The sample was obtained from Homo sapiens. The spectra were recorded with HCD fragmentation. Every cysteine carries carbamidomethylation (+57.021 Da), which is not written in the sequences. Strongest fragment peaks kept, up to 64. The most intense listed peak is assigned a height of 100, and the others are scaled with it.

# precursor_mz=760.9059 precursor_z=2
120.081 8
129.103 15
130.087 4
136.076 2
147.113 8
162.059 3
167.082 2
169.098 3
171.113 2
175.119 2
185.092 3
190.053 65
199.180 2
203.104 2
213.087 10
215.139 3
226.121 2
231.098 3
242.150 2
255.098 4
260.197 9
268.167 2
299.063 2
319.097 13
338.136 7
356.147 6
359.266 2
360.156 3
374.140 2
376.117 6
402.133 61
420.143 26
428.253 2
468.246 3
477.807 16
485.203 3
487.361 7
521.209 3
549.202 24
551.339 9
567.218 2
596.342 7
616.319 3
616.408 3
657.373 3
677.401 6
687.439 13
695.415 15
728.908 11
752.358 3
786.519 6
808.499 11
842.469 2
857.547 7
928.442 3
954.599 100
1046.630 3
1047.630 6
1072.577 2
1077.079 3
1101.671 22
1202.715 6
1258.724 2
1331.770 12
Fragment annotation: y9 = 954.60, b1 = 190.05, b3-H2O = 402.13, b3 = 420.14, b4-H2O = 549.20, y10 = 1101.67, y9^2 = 477.81, y1-H2O = 129.10, b2 = 319.10, y6 = 687.44, y12 = 1331.77, parent-CH4SO^2 = 728.91, int ET-H2O = 213.09, y10^2 = 551.34, y2 = 260.20, immonium F = 120.08, y1 = 147.11, y4 = 487.36, int PAVAEK = 596.34, y8 = 857.55, y7 = 786.52, y11 = 1202.72, b3-CH4SO = 356.15, b2-CH4SO = 255.10, y1-NH3 = 130.09, int PA = 169.10, int PAVAE = 468.25, y5 = 616.41, y12-H2O^2 = 657.37, a1 = 162.06, int ET = 231.10, int ET-CO = 203.10, y3 = 359.27, int PAV = 268.17, int VAEK = 428.25, int AV = 171.11, int AVA = 242.15, b4 = 567.22
Peptide: (ac)-M(ox)ETFPAVAEKVLK
Match confidence: 99%
Molecular formula: C69H113N15O21S
Monoisotopic mass: 1519.7956 Da
Precursor mass error: +1.1 ppm
Explained intensity: 83%
Protein match: Telomerase-binding protein EST1A (SMG6, Q86US8)
Species: Homo sapiens
Residues whose order the peaks leave open: none